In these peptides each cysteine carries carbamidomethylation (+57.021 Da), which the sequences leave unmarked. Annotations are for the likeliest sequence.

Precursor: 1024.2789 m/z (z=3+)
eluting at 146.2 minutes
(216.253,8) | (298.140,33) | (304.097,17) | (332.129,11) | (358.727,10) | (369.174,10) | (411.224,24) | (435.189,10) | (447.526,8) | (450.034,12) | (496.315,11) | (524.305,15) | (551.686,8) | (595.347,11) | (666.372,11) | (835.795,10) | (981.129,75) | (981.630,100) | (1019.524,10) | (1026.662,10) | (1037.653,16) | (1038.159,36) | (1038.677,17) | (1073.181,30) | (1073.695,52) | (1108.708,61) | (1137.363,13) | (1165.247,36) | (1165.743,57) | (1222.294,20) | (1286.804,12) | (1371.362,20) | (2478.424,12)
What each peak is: 298.140 -> internal EAP | 332.129 -> b3 | 411.224 -> internal PAEL | 595.347 -> internal PAELLA | 981.129 -> y18++ | 981.630 -> y18++ M+1 | 1026.662 -> y8 | 1073.181 -> y20++ | 1108.708 -> y21++ | 1165.247 -> y22++ | 1165.743 -> y22++ M+1
Sequence: MEAPAELLAALPALATALALLLAWLLVRR, 90%
Modified residues: none
Error: +0.3 ppm
Bonds covered: 6 of 28
Organism: Homo sapiens

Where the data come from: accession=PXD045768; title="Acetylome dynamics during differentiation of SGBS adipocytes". Material from Homo sapiens was analysed. Recorded for this sample: strain: SGBS; material: differentiating adipocytes (cells); treatment: adipogenic differentiation; extract: acetyl-lysine immunoaffinity enriched peptides. Proteins were proteolysed with trypsin. Instrument used: Q Exactive HF.